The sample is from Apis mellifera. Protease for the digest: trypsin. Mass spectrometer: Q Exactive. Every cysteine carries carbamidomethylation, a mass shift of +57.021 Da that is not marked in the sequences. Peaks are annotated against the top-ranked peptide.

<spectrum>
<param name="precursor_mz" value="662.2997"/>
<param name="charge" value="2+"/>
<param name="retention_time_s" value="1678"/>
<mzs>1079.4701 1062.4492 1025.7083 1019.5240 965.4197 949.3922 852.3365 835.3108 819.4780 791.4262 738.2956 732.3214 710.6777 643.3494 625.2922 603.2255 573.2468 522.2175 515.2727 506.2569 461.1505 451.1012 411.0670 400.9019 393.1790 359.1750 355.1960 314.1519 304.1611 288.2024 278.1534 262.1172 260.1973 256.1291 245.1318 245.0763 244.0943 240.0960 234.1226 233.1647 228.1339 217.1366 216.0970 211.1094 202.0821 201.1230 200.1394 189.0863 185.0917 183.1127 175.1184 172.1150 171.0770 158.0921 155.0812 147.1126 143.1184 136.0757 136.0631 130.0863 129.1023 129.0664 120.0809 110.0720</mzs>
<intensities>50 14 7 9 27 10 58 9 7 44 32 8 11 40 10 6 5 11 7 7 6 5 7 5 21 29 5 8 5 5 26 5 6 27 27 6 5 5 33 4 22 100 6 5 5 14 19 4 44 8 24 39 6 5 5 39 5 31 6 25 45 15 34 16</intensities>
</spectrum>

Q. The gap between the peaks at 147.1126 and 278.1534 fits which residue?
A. The step is 131.0408; methionine (M) has residue mass 131.0405 and matches it.

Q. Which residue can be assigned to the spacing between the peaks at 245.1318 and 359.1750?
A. Observed 114.0432, residue mass 114.0429, matched to asparagine (N).

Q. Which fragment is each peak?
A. y1 +K (147.1126), y2 +M (278.1534), y3 +D (393.1790), y4 +E (522.2175), y6 +SE (738.2956), y7 +N (852.3365), y8 +L (965.4197), y9 +N (1079.4701), b2 +ML (245.1318), b3 +N (359.1750), y1-18 (129.1023), y1-17 (130.0863), y7-17 (835.3108), y9-17 (1062.4492), a2 (217.1366), internal LN-28 (200.1394), internal NS (202.0821), internal LN (228.1339), internal ED (245.0763), internal SEED (461.1505)

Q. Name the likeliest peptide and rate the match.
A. MLNLNSEEDMK, 0.99

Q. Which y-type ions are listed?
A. y1, y2, y3, y4, y6, y7, y8 and y9.

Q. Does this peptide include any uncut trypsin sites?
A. None present.

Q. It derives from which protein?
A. 26S proteasome non-ATPase regulatory subunit 8 (552838, A0A7M7GUQ5), residues 206 to 216.